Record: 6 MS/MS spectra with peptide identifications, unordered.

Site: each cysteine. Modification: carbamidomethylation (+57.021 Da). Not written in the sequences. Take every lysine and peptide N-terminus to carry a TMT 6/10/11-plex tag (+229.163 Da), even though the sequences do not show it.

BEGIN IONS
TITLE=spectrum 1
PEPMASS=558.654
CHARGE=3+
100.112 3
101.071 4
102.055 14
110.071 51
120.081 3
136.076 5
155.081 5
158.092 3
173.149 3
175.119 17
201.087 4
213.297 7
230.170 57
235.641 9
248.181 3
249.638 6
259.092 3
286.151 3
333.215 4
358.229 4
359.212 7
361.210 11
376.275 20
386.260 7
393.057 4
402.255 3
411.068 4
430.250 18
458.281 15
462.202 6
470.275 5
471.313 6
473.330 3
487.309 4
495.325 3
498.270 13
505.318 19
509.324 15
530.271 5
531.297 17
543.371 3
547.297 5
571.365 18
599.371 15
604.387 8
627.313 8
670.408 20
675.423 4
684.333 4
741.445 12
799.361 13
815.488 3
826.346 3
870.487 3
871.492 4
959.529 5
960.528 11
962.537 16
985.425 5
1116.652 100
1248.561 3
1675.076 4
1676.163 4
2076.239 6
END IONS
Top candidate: QLQAAEEAVEK (confident)
Protein match: FYVE and coiled-coil domain-containing protein 1 (FYCO1, Q9BQS8) | Protein positions: 1038-1048 | Precursor neutral mass: 1672.940 Da
Annotated peaks: 101.071 Imm-Q; 102.055 Imm-E; 230.170 whole tag; 358.229 b1; 376.275 y1; 471.313 b2; 487.309 y2-H2O; 505.318 y2; 599.371 b3; 604.387 y3; 670.408 b4; 675.423 y4; 741.445 b5; 870.487 b6

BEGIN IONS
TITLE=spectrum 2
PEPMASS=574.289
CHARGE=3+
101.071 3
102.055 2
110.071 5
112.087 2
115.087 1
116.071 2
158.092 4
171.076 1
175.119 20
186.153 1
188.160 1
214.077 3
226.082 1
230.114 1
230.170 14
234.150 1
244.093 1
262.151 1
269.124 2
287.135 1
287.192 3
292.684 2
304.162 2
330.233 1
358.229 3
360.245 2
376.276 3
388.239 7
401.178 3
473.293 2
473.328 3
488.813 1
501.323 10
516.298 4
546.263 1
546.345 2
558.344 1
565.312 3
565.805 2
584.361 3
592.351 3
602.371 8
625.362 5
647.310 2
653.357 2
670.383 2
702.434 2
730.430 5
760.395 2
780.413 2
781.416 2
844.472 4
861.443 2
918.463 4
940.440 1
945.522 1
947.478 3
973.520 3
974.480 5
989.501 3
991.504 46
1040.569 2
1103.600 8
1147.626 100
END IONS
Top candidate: QTGHQCGMSEK (probable)
Protein match: Bombesin receptor-activated protein C6orf89 (C6orf89, Q6UWU4) | Protein positions: 23-33 | Precursor neutral mass: 1719.845 Da
Annotated peaks: 101.071 Imm-Q; 102.055 Imm-E; 110.071 Imm-H; 230.170 whole tag; 330.233 a1; 358.229 b1; 376.276 y1; 516.298 b3; 592.351 y3; 625.362 a4; 653.357 b4; 780.413 y5; 781.416 b5; 940.440 y6

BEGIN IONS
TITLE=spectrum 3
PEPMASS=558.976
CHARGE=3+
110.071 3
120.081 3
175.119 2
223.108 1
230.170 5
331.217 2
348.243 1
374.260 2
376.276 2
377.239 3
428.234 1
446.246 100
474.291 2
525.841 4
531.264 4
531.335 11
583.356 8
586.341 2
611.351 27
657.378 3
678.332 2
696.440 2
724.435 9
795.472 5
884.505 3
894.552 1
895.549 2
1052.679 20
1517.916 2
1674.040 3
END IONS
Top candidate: GLGEALGGLFGGGGQR (probable)
Protein match: Calpain small subunit 2 (CAPNS2, Q96L46) | Protein positions: 14-29 | Precursor neutral mass: 1673.906 Da
Annotated peaks: 120.081 Imm-F; 175.119 y1; 230.170 whole tag; 531.264 y6; 586.341 b4; 657.378 b5; 678.332 y7; 884.505 b8

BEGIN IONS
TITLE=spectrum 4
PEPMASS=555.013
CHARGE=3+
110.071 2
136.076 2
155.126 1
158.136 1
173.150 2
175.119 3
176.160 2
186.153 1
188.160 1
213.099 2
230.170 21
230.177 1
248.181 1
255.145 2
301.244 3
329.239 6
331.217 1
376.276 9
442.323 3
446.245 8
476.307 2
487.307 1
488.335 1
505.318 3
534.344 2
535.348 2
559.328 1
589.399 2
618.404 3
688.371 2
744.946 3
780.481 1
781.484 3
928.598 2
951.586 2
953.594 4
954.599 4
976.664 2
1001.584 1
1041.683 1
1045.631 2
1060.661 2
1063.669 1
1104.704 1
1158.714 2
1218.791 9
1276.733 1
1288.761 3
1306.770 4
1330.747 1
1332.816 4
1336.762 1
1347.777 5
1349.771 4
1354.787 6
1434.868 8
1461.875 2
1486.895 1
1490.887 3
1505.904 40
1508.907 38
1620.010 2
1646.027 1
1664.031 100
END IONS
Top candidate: TDLEKLEK (probable)
Protein match: Polyunsaturated fatty acid lipoxygenase ALOX12 (ALOX12, P18054) | Protein positions: 629-636 | Precursor neutral mass: 1662.017 Da
Annotated peaks: 230.170 whole tag; 331.217 b1; 376.276 y1; 446.245 b2; 487.307 y2-H2O; 488.335 y4++; 505.318 y2; 559.328 b3; 618.404 y3; 688.371 b4; 1045.631 b5; 1104.704 y5; 1158.714 b6; 1332.816 y7

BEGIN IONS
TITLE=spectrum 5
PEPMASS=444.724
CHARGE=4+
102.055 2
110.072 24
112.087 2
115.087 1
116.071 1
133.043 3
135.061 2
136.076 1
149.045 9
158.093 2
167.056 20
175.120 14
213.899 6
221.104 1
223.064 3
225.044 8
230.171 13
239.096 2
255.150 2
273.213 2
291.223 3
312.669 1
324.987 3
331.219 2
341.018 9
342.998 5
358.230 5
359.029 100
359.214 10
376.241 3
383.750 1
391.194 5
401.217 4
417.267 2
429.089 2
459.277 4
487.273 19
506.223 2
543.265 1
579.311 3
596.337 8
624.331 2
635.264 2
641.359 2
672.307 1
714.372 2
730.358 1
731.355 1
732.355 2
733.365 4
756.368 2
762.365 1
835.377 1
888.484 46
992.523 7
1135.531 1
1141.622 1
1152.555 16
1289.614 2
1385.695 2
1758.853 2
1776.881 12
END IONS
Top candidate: EQHCKEDSER (confident)
Protein match: Outer dense fiber protein 2 (ODF2, Q5BJF6) | Protein positions: 276-285 | Precursor neutral mass: 1774.867 Da
Annotated peaks: 102.055 Imm-E; 110.072 Imm-H; 112.087 Imm-R-NH3; 133.043 Imm-C(cam); 158.093 y1-NH3; 175.120 y1; 230.171 whole tag; 312.669 b3++; 331.219 a1; 359.214 b1; 391.194 y3; 459.277 a2; 487.273 b2; 506.223 y4; 596.337 a3; 624.331 b3; 635.264 y5; 762.365 internal-CKED; 992.523 y6; 1135.531 y7-NH3; 1141.622 b5; 1152.555 y7; 1289.614 y8; 1385.695 b7

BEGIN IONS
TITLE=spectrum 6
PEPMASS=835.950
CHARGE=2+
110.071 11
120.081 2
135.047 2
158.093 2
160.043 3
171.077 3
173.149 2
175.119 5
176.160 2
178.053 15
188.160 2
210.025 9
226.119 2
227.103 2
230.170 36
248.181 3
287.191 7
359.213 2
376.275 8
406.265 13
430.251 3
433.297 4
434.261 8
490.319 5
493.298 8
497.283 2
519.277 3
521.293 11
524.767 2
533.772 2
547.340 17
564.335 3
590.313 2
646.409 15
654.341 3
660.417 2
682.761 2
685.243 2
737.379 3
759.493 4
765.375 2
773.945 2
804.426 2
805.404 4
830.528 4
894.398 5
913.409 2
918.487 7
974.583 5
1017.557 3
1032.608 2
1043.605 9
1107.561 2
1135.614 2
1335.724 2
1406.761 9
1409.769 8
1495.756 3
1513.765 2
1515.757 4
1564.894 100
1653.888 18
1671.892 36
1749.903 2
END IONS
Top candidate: EM(+15.99)YQDLRNK (probable)
Protein match: Germinal-center associated nuclear protein (MCM3AP, O60318) | Protein positions: 788-796 | Precursor neutral mass: 1669.885 Da
Annotated peaks: 230.170 whole tag; 359.213 b1; 376.275 y1; 490.319 y2; 646.409 y3; 759.493 y4; 894.398 b5-H2O

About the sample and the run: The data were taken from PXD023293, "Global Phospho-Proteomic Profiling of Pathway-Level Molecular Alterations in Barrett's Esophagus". Sample organism: Homo sapiens. Proteolysis: trypsin. The mass spectrometer used for acquisition was Q Exactive HF-X. Where isotope peaks gave a fragment's charge, it was converted to its singly charged m/z.